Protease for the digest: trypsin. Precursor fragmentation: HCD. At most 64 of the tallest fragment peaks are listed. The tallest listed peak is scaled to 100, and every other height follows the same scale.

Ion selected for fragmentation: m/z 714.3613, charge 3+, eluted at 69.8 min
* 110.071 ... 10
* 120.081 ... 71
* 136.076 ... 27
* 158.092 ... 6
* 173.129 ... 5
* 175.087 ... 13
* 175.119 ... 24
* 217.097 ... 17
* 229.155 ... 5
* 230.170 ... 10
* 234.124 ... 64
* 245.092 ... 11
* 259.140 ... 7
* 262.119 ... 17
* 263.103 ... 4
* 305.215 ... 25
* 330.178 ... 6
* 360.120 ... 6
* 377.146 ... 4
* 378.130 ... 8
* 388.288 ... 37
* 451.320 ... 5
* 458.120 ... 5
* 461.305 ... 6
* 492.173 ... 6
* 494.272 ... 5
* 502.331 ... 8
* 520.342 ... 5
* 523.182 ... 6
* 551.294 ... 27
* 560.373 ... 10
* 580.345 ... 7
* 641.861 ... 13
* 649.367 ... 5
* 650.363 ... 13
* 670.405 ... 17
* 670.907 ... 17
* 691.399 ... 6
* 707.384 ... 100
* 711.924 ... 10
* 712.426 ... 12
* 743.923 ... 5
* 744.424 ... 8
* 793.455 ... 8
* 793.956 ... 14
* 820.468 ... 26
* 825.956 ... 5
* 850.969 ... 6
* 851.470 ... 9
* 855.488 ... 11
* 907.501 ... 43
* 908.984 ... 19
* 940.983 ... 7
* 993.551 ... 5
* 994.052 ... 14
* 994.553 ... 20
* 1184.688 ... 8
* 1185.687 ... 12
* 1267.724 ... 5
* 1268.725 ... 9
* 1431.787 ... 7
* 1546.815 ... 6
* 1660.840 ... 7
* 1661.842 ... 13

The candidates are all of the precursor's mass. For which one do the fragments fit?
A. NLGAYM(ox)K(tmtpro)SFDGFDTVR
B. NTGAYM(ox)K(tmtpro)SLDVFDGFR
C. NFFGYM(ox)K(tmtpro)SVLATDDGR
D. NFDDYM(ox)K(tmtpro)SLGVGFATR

Option: D; peptide: NFDDYM(ox)K(tmtpro)SLGVGFATR. How many b and y ions does each candidate match? 1 for A, 2 for B, 2 for C and 12 for D.

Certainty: confident, 99%
Annotation:
imm. F: 120.081
imm. Y: 136.076
y1-17: 158.092
y1: 175.119
a2: 234.124
b2-17: 245.092
y2-17: 259.140
b2: 262.119
FD internal: 263.103
tag ion: 305.215
y3-17: 330.178
b3-17: 360.120
b3: 377.146
FDD internal: 378.130
b4: 492.173
y4: 494.272
K(tmtpro)S-18 internal: 502.331
K(tmtpro)S internal: 520.342
y5: 551.294
M(ox)K(tmtpro) internal: 580.345
y6: 650.363
y10(2+): 670.405
y10(2+) isotope: 670.907
y7: 707.384
y11-64(2+): 711.924
y11-64(2+) isotope: 712.426
y11(2+): 743.923
y11(2+) isotope: 744.424
y8: 820.468
y9: 907.501